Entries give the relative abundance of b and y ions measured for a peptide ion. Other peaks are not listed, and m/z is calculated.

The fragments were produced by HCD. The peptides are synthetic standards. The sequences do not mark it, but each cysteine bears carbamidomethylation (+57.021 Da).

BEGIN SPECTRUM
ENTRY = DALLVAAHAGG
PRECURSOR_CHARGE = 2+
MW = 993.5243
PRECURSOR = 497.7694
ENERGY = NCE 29
(133.061 | 1) <y2>
(187.071 | 48) <b2>
(204.098 | 1) <y3>
(291.653 | 2) <y7++>
(300.155 | 100) <b3>
(341.157 | 25) <y4>
(348.195 | 2) <y8++>
(404.737 | 3) <y9++>
(412.194 | 17) <y5>
(413.239 | 24) <b4>
(483.231 | 50) <y6>
(512.308 | 4) <b5>
(582.299 | 87) <y7>
(654.382 | 1) <b7>
(695.383 | 51) <y8>
(791.441 | 1) <b8>
(808.468 | 8) <y9>
(862.478 | 1) <b9>
END SPECTRUM

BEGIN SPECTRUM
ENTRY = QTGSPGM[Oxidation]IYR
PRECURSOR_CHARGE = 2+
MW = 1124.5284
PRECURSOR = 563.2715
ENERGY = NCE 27
(175.119 | 8) <y1>
(230.114 | 16) <b2>
(287.135 | 2) <b3>
(328.165 | 1) <y5++>
(338.182 | 11) <y2>
(374.167 | 9) <b4>
(376.692 | 96) <y6++>
(420.208 | 7) <y7++>
(448.718 | 1) <y8++>
(451.266 | 10) <y3>
(499.242 | 1) <y9++>
(528.241 | 1) <b6>
(598.302 | 4) <y4>
(655.323 | 14) <y5>
(675.277 | 1) <b7>
(752.376 | 100) <y6>
(839.408 | 6) <y7>
(896.429 | 41) <y8>
(997.477 | 7) <y9>
END SPECTRUM

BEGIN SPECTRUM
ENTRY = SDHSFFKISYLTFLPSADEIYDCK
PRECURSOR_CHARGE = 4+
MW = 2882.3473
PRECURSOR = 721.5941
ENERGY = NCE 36
(147.113 | 17) <y1>
(307.143 | 100) <y2>
(340.125 | 19) <b3>
(422.170 | 40) <y3>
(427.157 | 18) <b4>
(574.226 | 14) <b5>
(585.234 | 77) <y4>
(599.258 | 18) <y10++>
(606.788 | 11) <b10++>
(663.330 | 6) <b11++>
(698.318 | 37) <y5>
(713.854 | 7) <b12++>
(787.388 | 6) <b13++>
(827.360 | 18) <y6>
(849.389 | 6) <b7>
(942.387 | 21) <y7>
(962.473 | 17) <b8>
(1013.424 | 16) <y8>
(1100.456 | 22) <y9>
(1197.509 | 24) <y10>
END SPECTRUM

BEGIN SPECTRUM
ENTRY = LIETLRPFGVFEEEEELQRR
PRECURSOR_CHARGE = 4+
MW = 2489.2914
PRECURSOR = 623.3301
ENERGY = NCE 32
(175.119 | 4) <y1>
(227.175 | 13) <b2>
(286.685 | 2) <y4++>
(351.206 | 2) <y5++>
(356.218 | 1) <b3>
(415.728 | 4) <y6++>
(480.249 | 3) <y7++>
(544.770 | 3) <y8++>
(609.291 | 2) <y9++>
(640.990 | 2) <y15+++>
(678.685 | 5) <y16+++>
(712.367 | 18) <y17+++>
(755.382 | 100) <y18+++>
(793.076 | 21) <y19+++>
(882.931 | 9) <y14++>
END SPECTRUM

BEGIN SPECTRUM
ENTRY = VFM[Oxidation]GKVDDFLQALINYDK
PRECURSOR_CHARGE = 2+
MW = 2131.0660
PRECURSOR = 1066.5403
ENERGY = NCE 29
(147.113 | 14) <y1>
(247.144 | 18) <b2>
(262.140 | 25) <y2>
(394.180 | 26) <b3>
(425.203 | 33) <y3>
(451.201 | 9) <b4>
(539.246 | 100) <y4>
(579.296 | 17) <b5>
(648.818 | 6) <b11++>
(652.330 | 63) <y5>
(678.364 | 37) <b6>
(684.337 | 21) <b12++>
(740.879 | 11) <b13++>
(765.414 | 39) <y6>
(793.391 | 22) <b7>
(797.421 | 4) <b14++>
(836.451 | 41) <y7>
(841.443 | 8) <y14++>
(869.954 | 15) <y15++>
(908.418 | 21) <b8>
(935.974 | 7) <b16++>
(943.472 | 36) <y16++>
(964.510 | 28) <y8>
(993.487 | 4) <b17++>
(1017.006 | 21) <y17++>
(1055.487 | 9) <b9>
(1077.594 | 19) <y9>
(1168.571 | 13) <b10>
(1224.662 | 30) <y10>
(1296.629 | 12) <b11>
(1339.689 | 25) <y11>
(1367.666 | 13) <b12>
(1454.716 | 61) <y12>
(1480.750 | 18) <b13>
(1553.785 | 52) <y13>
(1593.834 | 15) <b14>
(1681.880 | 4) <y14>
(1707.877 | 8) <b15>
(1738.901 | 17) <y15>
END SPECTRUM

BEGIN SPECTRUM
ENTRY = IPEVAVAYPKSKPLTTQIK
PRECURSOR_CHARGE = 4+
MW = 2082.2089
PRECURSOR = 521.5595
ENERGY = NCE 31
(147.113 | 15) <y1>
(211.144 | 9) <b2>
(260.197 | 4) <y2>
(340.187 | 2) <b3>
(400.747 | 13) <y7++>
(414.259 | 24) <y11+++>
(464.795 | 2) <y8++>
(468.613 | 6) <y12+++>
(489.303 | 10) <y4>
(508.311 | 4) <y9++>
(510.292 | 3) <b5>
(525.315 | 8) <y14+++>
(548.994 | 11) <y15+++>
(572.358 | 9) <y10++>
(582.017 | 19) <y16+++>
(590.351 | 18) <y5>
(608.680 | 3) <b17+++>
(609.361 | 5) <b6>
(620.885 | 60) <y11++>
(625.031 | 11) <y17+++>
(657.382 | 100) <y18+++>
(680.398 | 5) <b7>
(702.417 | 17) <y12++>
(703.435 | 8) <y6>
(737.935 | 34) <y13++>
(787.469 | 22) <y14++>
(800.488 | 21) <y7>
(822.988 | 37) <y15++>
(872.522 | 25) <y16++>
(937.043 | 9) <y17++>
(1015.615 | 5) <y9>
(1240.762 | 3) <y11>
END SPECTRUM

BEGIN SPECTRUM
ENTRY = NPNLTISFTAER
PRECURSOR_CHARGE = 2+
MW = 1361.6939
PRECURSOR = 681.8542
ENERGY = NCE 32
(175.119 | 17) <y1>
(212.103 | 58) <b2>
(304.162 | 3) <y2>
(326.146 | 17) <b3>
(375.199 | 6) <y3>
(439.230 | 10) <b4>
(476.246 | 11) <y4>
(540.278 | 4) <b5>
(623.315 | 20) <y5>
(624.833 | 12) <y11++>
(653.362 | 1) <b6>
(710.347 | 89) <y6>
(823.431 | 58) <y7>
(887.462 | 1) <b8>
(924.479 | 100) <y8>
(1037.563 | 52) <y9>
(1151.605 | 23) <y10>
(1248.658 | 1) <y11>
END SPECTRUM

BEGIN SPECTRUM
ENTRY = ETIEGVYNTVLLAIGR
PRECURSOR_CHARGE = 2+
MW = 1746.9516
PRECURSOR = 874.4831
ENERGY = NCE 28
(175.119 | 3) <y1>
(231.098 | 10) <b2>
(232.140 | 25) <y2>
(344.182 | 11) <b3>
(345.224 | 15) <y3>
(416.262 | 31) <y4>
(473.224 | 11) <b4>
(529.346 | 18) <y5>
(530.246 | 8) <b5>
(629.314 | 10) <b6>
(642.430 | 23) <y6>
(702.896 | 2) <y13++>
(741.498 | 11) <y7>
(759.438 | 5) <y14++>
(792.377 | 4) <b7>
(842.546 | 16) <y8>
(956.589 | 37) <y9>
(1007.468 | 2) <b9>
(1119.652 | 100) <y10>
(1218.720 | 14) <y11>
(1275.742 | 57) <y12>
(1403.742 | 2) <b13>
(1404.785 | 30) <y13>
(1517.869 | 3) <y14>
END SPECTRUM